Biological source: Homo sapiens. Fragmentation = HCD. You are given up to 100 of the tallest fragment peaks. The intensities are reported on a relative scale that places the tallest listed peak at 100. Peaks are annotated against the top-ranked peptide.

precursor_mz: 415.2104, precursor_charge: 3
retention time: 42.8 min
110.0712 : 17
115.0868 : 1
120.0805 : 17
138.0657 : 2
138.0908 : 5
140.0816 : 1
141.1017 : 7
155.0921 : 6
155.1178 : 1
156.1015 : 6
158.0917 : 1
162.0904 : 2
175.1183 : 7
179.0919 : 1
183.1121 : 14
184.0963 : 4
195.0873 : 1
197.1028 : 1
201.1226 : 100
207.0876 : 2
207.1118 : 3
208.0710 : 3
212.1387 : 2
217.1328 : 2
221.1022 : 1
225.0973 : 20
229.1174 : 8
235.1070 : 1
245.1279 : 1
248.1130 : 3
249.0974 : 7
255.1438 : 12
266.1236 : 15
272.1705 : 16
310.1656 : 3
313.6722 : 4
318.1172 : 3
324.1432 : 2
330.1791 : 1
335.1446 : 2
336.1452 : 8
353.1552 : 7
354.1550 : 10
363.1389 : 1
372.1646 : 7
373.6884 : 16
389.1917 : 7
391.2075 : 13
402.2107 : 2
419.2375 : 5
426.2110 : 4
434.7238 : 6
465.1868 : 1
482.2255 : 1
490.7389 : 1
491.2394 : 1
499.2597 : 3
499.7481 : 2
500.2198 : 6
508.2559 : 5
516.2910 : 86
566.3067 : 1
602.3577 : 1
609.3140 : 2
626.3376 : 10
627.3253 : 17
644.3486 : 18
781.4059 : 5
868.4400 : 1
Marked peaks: 110.0712 imm(H), 120.0805 imm(F), 158.0917 y_1-NH3, 175.1183 y_1, 197.1028 int(SH-CO), 201.1226 a_2, 207.0876 int(SH-H2O), 207.1118 int(FS-CO), 217.1328 int(PF-CO), 225.0973 int(SH), 229.1174 b_2, 235.1070 int(FS), 245.1279 int(PF), 255.1438 y_2-NH3, 266.1236 int(HQ), 272.1705 y_2, 335.1446 int(SHQ-H2O), 353.1552 int(SHQ), 354.1550 int(FSH-H2O), 372.1646 int(FSH), 391.2075 y_6++, 402.2107 y_3-NH3, 419.2375 y_3, 426.2110 y_7-NH3++, 434.7238 y_7++, 499.2597 y_4-NH3, 499.7481 y_8-NH3++, 500.2198 int(FSHQ), 508.2559 y_8++, 516.2910 y_4, 627.3253 y_5-NH3, 644.3486 y_5, 781.4059 y_6, 868.4400 y_7
Top hit: DLFSHQPFPR
Reliability: 0.99
Modified residues: none; Protein: Sex comb on midleg-like protein 4 (SCML4, Q8N228); Organism: Homo sapiens; Neutral mass: 1242.609 Da; Stretches of unproven order: D1-L2